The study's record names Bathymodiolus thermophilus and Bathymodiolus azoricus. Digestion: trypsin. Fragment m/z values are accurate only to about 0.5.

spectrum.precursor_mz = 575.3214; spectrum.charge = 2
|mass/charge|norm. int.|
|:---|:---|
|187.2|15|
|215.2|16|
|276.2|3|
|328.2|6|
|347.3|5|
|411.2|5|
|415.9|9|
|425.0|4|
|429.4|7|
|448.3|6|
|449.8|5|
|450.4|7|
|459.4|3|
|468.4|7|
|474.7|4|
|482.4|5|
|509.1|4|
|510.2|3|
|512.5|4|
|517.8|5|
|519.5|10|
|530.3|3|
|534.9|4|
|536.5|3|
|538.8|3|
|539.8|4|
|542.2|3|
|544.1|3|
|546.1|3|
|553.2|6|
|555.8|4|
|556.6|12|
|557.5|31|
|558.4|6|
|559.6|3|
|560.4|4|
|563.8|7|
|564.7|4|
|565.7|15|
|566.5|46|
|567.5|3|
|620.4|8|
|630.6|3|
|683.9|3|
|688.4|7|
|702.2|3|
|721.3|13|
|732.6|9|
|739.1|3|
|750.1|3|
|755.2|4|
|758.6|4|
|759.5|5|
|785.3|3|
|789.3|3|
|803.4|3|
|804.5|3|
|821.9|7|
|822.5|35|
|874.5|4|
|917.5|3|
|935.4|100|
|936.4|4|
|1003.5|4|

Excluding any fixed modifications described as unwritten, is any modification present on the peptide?
No.

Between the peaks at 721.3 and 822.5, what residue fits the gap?
The difference is 101.2, which corresponds to threonine (T), residue mass 101.0.

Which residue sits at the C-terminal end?
Lysine [K].

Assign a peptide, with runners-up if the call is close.
- TIITTTATAEK, 99%

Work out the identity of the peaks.
y9 935.4, parent-18^2 566.5, y8 822.5, b2 215.2, a2 187.2, y7 721.3, y5 519.5, y6 620.4, b4 429.4, y9^2 468.4, y4 448.3, y3 347.3, y9 isotope 936.4, b9 874.5, y2 276.2, y9-18 917.5, y8-18 804.5

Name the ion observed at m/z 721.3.
The peak at m/z 721.3 comes from y7, that is, the last 7 residues (TTATAEK), charge 1+.